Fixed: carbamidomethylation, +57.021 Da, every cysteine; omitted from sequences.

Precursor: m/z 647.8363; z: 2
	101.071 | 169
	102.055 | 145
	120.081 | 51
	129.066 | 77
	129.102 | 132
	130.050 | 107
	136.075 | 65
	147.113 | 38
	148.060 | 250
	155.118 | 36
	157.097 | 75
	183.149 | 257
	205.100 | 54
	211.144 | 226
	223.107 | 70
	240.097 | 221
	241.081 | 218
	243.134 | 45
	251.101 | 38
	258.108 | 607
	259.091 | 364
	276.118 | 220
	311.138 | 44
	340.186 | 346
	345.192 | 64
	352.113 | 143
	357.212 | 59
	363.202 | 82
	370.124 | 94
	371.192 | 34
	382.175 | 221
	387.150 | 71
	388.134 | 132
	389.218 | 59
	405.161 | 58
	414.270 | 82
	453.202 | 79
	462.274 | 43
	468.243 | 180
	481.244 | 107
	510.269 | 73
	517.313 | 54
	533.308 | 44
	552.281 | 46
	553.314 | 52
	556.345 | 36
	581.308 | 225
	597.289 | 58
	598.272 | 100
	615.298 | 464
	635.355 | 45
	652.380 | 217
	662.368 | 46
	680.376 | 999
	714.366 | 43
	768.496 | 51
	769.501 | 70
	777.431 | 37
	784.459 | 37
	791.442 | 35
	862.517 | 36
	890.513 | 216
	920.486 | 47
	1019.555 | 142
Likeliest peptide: KAYFAVPLEQE (prob. 0.99)
Modified residues: none | Chemical formula: C61H91N13O18 | Monoisotopic mass: 1293.6605 Da | Mass error: -1.9 ppm | Intensity explained: 77% | Bond coverage: 8 of 10 | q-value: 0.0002 | Protein: Probable periplasmic serine endoprotease DegP-like (htrA, D8DWJ3) | Taxon: Segatella baroniae | Precursor neutral mass: 1293.658 Da | Residues whose order the peaks leave open: K1-Y3
Fragment matches:
* 148.060 = y1
* 276.118 = y2
* 405.161 = y3
* 615.298 = y5
* 714.366 = y6
* 363.202 = b3
* 510.269 = b4
* 581.308 = b5
* 680.376 = b6
* 777.431 = b7
* 389.218 = b7++
* 890.513 = b8
* 1019.555 = b9
* 130.050 = y1-H2O
* 258.108 = y2-H2O
* 259.091 = y2-NH3
* 387.150 = y3-H2O
* 388.134 = y3-NH3
* 597.289 = y5-H2O
* 598.272 = y5-NH3
* 345.192 = b3-H2O
* 662.368 = b6-H2O
* 553.314 = a5
* 652.380 = a6
* 862.517 = a8
* 183.149 = int. PL-CO
* 211.144 = int. PL
* 243.134 = int. LE
* 311.138 = int. YF
* 340.186 = int. PLE
* 371.192 = int. LEQ
* 382.175 = int. AYF
* 468.243 = int. PLEQ
* 481.244 = int. YFAV
* 101.071 = Imm-Q
* 102.055 = Imm-E
* 120.081 = Imm-F
* 136.075 = Imm-Y

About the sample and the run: Derived from Segatella baroniae B14. Experimental condition: strain: B14; material: cells; medium: M2-B. Digest: trypsin. Fragmentation by HCD; spectra measured on Q Exactive HF.